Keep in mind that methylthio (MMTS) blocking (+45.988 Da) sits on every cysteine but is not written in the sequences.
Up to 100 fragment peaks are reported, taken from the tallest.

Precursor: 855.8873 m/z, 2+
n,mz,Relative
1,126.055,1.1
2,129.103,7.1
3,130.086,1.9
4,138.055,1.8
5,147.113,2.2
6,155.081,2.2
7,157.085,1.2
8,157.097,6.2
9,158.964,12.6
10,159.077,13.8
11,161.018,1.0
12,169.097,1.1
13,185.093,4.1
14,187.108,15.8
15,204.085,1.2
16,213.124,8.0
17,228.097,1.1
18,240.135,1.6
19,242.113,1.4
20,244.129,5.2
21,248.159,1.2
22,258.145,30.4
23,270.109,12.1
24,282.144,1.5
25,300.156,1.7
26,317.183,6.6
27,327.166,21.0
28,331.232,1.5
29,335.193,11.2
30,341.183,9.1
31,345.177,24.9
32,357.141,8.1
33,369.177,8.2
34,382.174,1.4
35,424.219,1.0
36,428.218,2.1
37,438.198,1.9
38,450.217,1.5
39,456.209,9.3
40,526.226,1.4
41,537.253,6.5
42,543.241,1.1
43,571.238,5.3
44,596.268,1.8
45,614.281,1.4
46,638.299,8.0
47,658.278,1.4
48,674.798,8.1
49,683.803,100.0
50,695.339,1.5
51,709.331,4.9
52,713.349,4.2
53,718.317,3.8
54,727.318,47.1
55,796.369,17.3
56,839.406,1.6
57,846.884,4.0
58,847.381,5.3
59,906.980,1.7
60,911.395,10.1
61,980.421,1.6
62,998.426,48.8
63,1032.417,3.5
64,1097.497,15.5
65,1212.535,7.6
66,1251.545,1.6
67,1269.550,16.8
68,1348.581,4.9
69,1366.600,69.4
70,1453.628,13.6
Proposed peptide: TGVSPGDVSDSATSDSTK, probability 0.99
PTMs: none | Precursor mass error: +0.5 ppm | Matched intensity: 93% | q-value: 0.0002 | Protein: Rho GTPase-activating protein 21 (ARHGAP21, Q5T5U3) | Protein positions: 1375-1392 | Protein's organism: Homo sapiens | Measured neutral mass: 1709.760 Da | Order not shown by the fragments: T1-G2
Assignments:
129.10 → y1-18
130.09 → y1-17
147.11 → y1
155.08 → PG internal
157.10 → GV internal
159.08 → b2
169.10 → VS-18 internal
185.09 → SP internal
187.11 → VS internal
240.14 → b3-18
242.11 → SPG internal
244.13 → GVS internal
248.16 → y2
258.15 → b3
270.11 → PGD internal
317.18 → y3-18
327.17 → b4-18
335.19 → y3
341.18 → GVSP internal
345.18 → b4
357.14 → SPGD internal
369.18 → PGDV internal
424.22 → b5-18
450.22 → y4
456.21 → PGDVS internal
537.25 → y5
571.24 → PGDVSD internal
596.27 → b7-18
614.28 → b7
638.30 → y6
674.80 → y14-18^2
683.80 → y14^2
695.34 → b8-18
709.33 → y7
713.35 → b8
718.32 → y15-18^2
727.32 → y15^2
796.37 → y8
846.88 → parent-18^2
847.38 → parent-17^2
911.40 → y9
980.42 → y10-18
998.43 → y10
1097.50 → y11
1212.54 → y12
1251.55 → y13-18
1269.55 → y13
1348.58 → y14-18
1366.60 → y14
1453.63 → y15

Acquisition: The sample material stems from Homo sapiens. Sample details: strain: HEK293T; material: cells (anti-FLAG immunoprecipitate); treatment: empty vector control; time: 48 h after transfection; extract: glycine eluate, trypsin digest. The protein sample was treated with trypsin for digestion. Instrument used: Q Exactive. Fragmentation used: HCD.